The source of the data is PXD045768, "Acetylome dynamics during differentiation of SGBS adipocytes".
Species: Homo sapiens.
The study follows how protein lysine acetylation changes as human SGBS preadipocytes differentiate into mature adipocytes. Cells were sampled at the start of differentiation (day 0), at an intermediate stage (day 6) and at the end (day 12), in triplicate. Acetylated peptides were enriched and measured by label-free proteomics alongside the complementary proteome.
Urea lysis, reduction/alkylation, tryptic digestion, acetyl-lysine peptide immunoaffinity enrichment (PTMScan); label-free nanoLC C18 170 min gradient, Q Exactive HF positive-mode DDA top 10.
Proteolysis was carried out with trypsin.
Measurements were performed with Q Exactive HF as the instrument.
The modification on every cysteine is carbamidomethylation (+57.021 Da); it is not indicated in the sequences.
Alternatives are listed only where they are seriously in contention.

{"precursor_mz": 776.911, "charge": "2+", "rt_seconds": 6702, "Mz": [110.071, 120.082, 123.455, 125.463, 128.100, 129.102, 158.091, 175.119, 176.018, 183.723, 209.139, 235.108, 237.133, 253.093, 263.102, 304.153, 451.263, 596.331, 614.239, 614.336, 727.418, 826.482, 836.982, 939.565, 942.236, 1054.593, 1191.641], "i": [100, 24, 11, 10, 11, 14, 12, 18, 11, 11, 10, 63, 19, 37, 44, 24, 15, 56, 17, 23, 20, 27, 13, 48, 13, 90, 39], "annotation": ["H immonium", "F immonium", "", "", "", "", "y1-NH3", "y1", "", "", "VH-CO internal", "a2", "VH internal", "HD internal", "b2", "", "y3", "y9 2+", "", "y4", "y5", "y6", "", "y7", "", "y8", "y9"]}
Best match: DFVHDLVLYLYR, 99%
Formula: C75H109N17O19
Share of listed intensity explained: 83%
Bond coverage: 9 of 11
Protein match: Clathrin heavy chain 1 (CLTC, Q00610)
Location: 782-793
Species: Homo sapiens
Precursor neutral mass: 1551.807 Da
Stretches of unproven order: D1-F2, L10-Y11